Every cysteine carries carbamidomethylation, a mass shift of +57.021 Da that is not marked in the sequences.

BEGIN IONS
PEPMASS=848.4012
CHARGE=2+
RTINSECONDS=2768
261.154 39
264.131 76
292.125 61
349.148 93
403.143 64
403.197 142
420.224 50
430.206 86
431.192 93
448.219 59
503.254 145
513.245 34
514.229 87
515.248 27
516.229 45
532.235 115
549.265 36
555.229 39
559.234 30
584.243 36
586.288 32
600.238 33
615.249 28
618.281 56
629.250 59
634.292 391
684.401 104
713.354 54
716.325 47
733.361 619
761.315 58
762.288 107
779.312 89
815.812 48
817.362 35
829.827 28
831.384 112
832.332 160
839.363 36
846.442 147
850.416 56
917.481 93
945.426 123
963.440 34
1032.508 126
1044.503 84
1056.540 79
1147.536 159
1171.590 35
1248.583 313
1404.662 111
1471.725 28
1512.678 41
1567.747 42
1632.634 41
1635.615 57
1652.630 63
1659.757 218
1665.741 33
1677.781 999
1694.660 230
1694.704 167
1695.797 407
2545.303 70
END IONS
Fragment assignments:
733.361 → y6
1695.797 → precursor
634.292 → y5
1248.583 → y11
832.332 → b8-H2O
1147.536 → y10
846.442 → y7
503.254 → y4
1032.508 → y9
945.426 → b9-H2O
532.235 → b5-NH3
1404.662 → y13
762.288 → b7-NH3
349.148 → b3
431.192 → b4-NH3
917.481 → y8
779.312 → b7
430.206 → b4-H2O
1044.503 → b10-H2O
264.131 → a2
403.143 → internal TDDA
292.125 → b2
448.219 → b4
761.315 → b7-H2O
420.224 → a4
716.325 → y6-NH3
1567.747 → y14
261.154 → y2
549.265 → b5
963.440 → b9
Plausible peptides:
#1 QYGVTDDAIVMNQNK (confidence 99%)
Chemical formula: C71H114N20O26S | Error: -3.3 ppm | Explained intensity: 56% | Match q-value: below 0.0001 | Precursor neutral mass: 1694.788 Da | Residues the ladder does not order: N12-Q13, N14-K15

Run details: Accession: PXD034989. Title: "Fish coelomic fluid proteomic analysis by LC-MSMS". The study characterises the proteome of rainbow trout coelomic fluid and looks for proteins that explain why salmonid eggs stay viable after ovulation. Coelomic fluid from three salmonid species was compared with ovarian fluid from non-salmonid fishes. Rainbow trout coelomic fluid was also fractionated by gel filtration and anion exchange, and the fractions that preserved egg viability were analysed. Digested with trypsin. The peptides were measured on timsTOF Pro.